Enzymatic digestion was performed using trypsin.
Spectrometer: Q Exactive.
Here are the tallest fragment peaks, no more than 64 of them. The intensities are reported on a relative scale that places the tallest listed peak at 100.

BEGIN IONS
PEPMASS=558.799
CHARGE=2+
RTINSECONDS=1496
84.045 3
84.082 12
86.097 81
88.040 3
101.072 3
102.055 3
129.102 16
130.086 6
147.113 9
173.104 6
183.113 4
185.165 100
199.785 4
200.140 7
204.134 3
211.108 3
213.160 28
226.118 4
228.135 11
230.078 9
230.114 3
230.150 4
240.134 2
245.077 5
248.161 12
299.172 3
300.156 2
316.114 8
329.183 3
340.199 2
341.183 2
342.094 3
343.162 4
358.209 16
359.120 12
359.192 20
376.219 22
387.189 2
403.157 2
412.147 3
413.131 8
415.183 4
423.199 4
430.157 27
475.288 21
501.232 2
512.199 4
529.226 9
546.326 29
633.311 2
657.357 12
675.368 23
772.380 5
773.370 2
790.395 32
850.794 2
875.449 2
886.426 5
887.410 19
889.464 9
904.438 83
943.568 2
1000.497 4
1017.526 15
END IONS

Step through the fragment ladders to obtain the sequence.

The neutral mass is 1115.583 Da for the 2+ precursor at m/z 558.799.

Series: y; read from: C-terminus; start: water plus a proton (19.018):
y1 147.113: +128.095 = K
y2 248.161: +101.048 = T
y3 376.219: +128.058 = Q
y4 475.288: +99.069 = V
y5 546.326: +71.038 = A
y6 675.368: +129.042 = E
y7 790.395: +115.027 = D
y8 904.438: +114.043 = N
y9 1017.526: +113.088 = L/I
Difference between MH+ and the last y ion: 99.06 = V

The peptide matched here is VLNDEAVQTK; its mass is calculated as 1115.582 Da. These steps cannot tell L from I.

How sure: 99%
Peak identities:
| m/z | ion |
|---|---|
| 185.165 | a2 |
| 904.438 | y8 |
| 86.097 | imm(L/I) |
| 790.395 | y7 |
| 546.326 | y5 |
| 213.160 | b2 |
| 430.157 | internal NDEA |
| 675.368 | y6 |
| 376.219 | y3 |
| 475.288 | y4 |
| 359.192 | y3-NH3 |
| 887.410 | y8-NH3 |
| 358.209 | y3-H2O |
| 129.102 | y1-H2O |
| 1017.526 | y9 |
| 657.357 | y6-H2O |
| 84.082 | imm(K-NH3) |
| 248.161 | y2 |
| 359.120 | internal NDE |
| 228.135 | internal LN |
| 147.113 | y1 |
| 230.078 | internal ND |
| 316.114 | internal DEA |
| 200.140 | internal LN-CO |
| 130.086 | y1-NH3 |
| 245.077 | internal DE |
| 772.380 | y7-H2O |
| 886.426 | y8-H2O |
| 343.162 | internal LND |
| 415.183 | internal DEAV |
| 230.150 | y2-H2O |
| 1000.497 | y9-NH3 |
| 230.114 | internal QT |
| 84.045 | imm(E-H2O) |
| 102.055 | imm(E) |
| 299.172 | internal AVQ |
| 329.183 | y6-H2O(2+) |
| 101.072 | imm(Q) |
| 88.040 | imm(D) |
| 387.189 | y7-NH3(2+) |
| 773.370 | y7-NH3 |
| 300.156 | internal EAV |